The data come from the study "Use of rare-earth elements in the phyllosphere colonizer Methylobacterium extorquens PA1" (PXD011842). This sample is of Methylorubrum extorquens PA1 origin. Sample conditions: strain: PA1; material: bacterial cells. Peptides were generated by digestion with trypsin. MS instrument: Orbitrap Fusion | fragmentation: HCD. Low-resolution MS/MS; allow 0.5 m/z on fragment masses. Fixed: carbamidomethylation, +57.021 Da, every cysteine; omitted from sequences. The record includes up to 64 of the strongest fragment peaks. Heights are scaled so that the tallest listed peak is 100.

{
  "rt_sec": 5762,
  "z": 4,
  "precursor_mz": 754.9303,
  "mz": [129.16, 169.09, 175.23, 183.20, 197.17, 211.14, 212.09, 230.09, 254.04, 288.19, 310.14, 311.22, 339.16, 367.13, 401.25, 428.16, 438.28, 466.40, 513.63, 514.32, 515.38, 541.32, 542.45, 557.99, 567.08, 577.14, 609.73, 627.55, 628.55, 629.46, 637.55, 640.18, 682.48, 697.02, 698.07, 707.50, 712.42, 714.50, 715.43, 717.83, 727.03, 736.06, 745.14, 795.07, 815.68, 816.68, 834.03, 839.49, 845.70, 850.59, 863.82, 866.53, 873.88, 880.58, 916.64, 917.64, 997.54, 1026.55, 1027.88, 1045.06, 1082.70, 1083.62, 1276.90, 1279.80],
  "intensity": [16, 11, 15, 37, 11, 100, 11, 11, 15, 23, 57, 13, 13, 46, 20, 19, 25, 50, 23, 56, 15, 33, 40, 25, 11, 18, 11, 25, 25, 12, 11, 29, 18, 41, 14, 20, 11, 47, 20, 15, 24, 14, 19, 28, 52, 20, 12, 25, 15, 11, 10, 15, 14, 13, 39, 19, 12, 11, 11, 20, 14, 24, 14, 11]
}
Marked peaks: 175.23 = y1 | 288.19 = y2 | 401.25 = y3 | 514.32 = y4 | 627.55 = y5 | 714.50 = y6 | 815.68 = y7 | 916.64 = y8 | 637.55 = y12(2+) | 254.04 = b3 | 367.13 = b4 | 466.40 = b5 | 1026.55 = y9-H2O | 129.16 = a2 | 438.28 = a5 or b9-H2O(2+) | 515.38 = y4 13C | 715.43 = y6 13C | 816.68 = y7 13C | 917.64 = y8 13C
Best match: GVPLVPSDKLPIDTDPVTGAQTTSILLLR (99%)
Molecular formula: C135H230N34O43
Precursor error: +2.1 ppm
Explained intensity: 36%
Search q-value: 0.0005